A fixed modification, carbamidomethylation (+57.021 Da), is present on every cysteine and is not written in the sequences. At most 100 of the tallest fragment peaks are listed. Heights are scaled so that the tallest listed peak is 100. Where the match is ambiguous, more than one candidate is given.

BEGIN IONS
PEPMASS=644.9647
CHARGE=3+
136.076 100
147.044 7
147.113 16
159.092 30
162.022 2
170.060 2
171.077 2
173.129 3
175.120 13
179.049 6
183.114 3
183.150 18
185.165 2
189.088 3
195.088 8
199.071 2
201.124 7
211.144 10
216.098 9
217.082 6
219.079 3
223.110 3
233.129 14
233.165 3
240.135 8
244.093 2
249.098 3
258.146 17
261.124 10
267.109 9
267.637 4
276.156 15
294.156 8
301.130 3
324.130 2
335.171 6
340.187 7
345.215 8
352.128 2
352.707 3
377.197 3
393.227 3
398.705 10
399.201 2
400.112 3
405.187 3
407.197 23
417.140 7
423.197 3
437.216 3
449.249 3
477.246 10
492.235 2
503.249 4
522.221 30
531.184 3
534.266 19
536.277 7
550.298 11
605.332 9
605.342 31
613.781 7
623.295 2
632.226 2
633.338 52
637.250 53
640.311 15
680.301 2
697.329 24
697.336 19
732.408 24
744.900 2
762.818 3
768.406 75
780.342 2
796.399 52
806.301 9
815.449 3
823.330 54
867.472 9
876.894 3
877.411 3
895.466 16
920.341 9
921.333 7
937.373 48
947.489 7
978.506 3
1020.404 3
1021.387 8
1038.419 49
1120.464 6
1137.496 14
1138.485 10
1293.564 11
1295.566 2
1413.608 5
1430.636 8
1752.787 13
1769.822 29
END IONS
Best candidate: YPIEHGVVTNWDDMEK 0.99
Elemental formula: C86H125N21O28S | Monoisotopic mass: 1931.8724 Da | Matched intensity: 79% | Neutral mass: 1931.872 Da | Residues the ladder does not order: none
Labelled peaks: 147.113 [y1 +K], 276.156 [y2 +E], 407.197 [y3 +M], 522.221 [y4 +D], 637.250 [y5 +D], 823.330 [y6 +W], 937.373 [y7 +N], 1038.419 [y8 +T], 1137.496 [y9 +V], 1293.564 [y11 +GV], 1430.636 [y12 +H], 780.342 [y13^2+ +E], 1769.822 [y15 +PI], 261.124 [b2 +YP], 503.249 [b4 +IE], 640.311 [b5 +H], 697.329 [b6 +G], 796.399 [b7 +V], 398.705 [b7^2+], 895.466 [b8 +V], 258.146 [y2-H2O], 806.301 [y6-NH3], 920.341 [y7-NH3], 1020.404 [y8-H2O], 1021.387 [y8-NH3], 1120.464 [y9-NH3], 1413.608 [y12-NH3], 1752.787 [y15-NH3], 876.894 [y15-NH3^2+], 978.506 [b9-H2O], 233.129 [a2], 768.406 [a7], 867.472 [a8], 173.129 [int(VT-CO)], 183.114 [int(VT-H2O)], 183.150 [int(PI-CO)], 195.088 [int(HG)], 201.124 [int(VT)], 211.144 [int(PI)], 216.098 [int(TN)], 249.098 [int(EH-H2O)], 267.109 [int(EH)], 294.156 [int(HGV)], 301.130 [int(NW)], 324.130 [int(EHG)], 340.187 [int(PIE)], 393.227 [int(HGVV)], 417.140 [int(WDD)], 423.197 [int(EHGV)], 437.216 [int(IEHG)], 477.246 [int(PIEH)], 531.184 [int(NWDD)], 534.266 [int(PIEHG)], 633.338 [int(PIEHGV)], 136.076 [Imm-Y], 159.092 [Imm-W]

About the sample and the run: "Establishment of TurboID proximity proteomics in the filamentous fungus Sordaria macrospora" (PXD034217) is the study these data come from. Species of origin: Sordaria macrospora. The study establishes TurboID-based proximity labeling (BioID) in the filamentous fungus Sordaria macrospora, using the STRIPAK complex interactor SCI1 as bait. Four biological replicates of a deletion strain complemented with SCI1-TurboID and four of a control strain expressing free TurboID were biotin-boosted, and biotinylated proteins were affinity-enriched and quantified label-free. Sample details: material: mycelium; medium: Sordaria Westergaard's medium with 50 nM biotin and 40 mg/L arginine; time: 4 days growth; treatment: biotin boost 10 µM, 30 min; extract: biotin affinity purification (Strep-Tactin). Proteolysis: trypsin. MS instrument: Q Exactive HF. Peaks come from MaxQuant's processed lists, in which most multiply charged fragments are given as 1+.